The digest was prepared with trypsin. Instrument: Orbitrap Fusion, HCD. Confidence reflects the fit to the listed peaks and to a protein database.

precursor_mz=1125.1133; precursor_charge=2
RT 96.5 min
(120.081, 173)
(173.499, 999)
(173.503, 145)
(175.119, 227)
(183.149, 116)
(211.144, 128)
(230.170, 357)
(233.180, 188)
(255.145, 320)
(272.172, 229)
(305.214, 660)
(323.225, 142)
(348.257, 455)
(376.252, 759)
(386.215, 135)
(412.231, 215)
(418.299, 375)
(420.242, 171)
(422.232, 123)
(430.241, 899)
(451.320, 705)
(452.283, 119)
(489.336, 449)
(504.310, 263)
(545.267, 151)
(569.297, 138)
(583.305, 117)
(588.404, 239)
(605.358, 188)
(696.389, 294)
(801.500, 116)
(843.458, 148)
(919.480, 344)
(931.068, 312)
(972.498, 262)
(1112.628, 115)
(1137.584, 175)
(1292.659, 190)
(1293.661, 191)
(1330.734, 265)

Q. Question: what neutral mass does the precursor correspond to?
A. Applying (m/z − 1.00728) × 2 yields 2248.212 Da.

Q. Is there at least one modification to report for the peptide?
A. Yes, the peptide has a TMTpro tag on the N-terminus.

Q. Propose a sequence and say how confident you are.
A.
  (+304.21)-AQTAQDFAIIVLEDGTPR	99%

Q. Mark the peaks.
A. 430.241: y4, 376.252: b1, 305.214: intact tag, 348.257: a1, 919.480: b6, 255.145: y2-NH3, 1330.734: y12, 504.310: b2, 272.172: y2, 175.119: y1, 412.231: y4-H2O, 605.358: b3, 1137.584: b8, 120.081: imm(F), 545.267: y5, 1112.628: y10

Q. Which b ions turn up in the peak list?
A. b1, b2, b3, b6 and b8.

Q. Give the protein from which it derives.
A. Cell adhesion molecule DSCAML1 (Dscaml1, D3ZPL7), residues 450 to 467.

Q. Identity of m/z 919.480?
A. For m/z 919.480, the assignment is b6: the first 6 residues (AQTAQD), charge 1+.

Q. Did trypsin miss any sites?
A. No site was missed.